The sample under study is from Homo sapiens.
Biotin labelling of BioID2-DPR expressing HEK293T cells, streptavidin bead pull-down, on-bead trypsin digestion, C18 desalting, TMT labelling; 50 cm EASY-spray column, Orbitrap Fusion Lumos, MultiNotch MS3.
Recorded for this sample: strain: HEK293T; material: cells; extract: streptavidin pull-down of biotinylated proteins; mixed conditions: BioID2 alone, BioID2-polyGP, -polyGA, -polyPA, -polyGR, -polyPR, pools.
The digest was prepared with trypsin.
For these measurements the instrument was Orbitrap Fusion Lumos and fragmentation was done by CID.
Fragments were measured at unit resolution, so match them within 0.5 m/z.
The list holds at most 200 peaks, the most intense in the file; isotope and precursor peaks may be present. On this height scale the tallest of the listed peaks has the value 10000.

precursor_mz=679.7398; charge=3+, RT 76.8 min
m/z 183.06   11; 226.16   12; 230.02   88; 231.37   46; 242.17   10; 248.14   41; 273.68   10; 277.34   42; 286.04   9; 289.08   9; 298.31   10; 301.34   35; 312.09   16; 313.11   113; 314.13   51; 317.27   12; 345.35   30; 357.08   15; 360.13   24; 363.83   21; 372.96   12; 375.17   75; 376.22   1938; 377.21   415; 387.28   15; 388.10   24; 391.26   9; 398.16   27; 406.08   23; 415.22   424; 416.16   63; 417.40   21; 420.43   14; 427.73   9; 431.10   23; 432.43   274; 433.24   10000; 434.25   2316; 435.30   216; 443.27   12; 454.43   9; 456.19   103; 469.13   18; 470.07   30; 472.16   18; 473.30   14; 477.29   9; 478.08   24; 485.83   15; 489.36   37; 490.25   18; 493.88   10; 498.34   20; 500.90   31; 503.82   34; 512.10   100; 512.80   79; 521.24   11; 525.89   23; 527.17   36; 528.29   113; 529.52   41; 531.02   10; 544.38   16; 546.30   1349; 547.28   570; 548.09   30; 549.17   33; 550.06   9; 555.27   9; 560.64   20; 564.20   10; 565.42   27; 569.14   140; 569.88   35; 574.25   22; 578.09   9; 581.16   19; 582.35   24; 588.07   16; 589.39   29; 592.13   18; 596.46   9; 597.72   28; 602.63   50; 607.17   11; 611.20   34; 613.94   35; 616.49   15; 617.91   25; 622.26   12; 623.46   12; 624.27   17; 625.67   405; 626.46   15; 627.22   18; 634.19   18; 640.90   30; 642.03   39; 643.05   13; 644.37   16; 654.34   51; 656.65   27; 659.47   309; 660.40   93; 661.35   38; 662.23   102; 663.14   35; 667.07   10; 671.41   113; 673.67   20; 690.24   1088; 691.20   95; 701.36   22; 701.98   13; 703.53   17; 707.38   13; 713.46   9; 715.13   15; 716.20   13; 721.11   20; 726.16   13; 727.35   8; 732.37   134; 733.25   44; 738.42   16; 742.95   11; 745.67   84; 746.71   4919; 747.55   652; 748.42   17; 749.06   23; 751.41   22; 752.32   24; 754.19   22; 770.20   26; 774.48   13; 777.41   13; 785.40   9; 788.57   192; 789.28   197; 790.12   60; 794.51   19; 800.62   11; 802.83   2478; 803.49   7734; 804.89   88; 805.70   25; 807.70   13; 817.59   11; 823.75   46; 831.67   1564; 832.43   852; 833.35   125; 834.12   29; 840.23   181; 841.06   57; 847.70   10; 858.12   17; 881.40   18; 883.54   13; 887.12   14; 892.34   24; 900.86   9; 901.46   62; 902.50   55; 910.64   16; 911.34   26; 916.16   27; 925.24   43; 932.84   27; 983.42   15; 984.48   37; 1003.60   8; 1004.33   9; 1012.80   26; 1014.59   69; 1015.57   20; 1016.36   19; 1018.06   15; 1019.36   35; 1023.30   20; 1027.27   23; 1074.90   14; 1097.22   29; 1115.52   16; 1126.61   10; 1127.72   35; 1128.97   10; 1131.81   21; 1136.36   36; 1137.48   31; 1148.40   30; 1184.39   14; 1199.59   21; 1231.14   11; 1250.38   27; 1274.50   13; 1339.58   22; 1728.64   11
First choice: [TMT6plex]-DEDHIALIIELLGK[TMT6plex]
Confidence in the match: very strong, 99%
Chemical formula: C87[13C]8H159N19[15N]2O27
Monoisotopic mass: 2036.1923 Da
Precursor mass error: +2.6 ppm
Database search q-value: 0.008
Precursor neutral mass: 2036.198 Da
Residues the ladder does not order: D1-I9
Annotated peaks:
433.24 y2
746.71 b11²⁺
802.83 b12²⁺
434.25 y2 iso1
376.22 y1
831.67 b13²⁺
546.30 y3
690.24 b10²⁺
547.28 y3 iso1
415.22 y2-H2O
377.21 y1 iso1
625.67 b9²⁺
659.47 y4
660.40 y4 iso1
416.16 y2-H2O iso1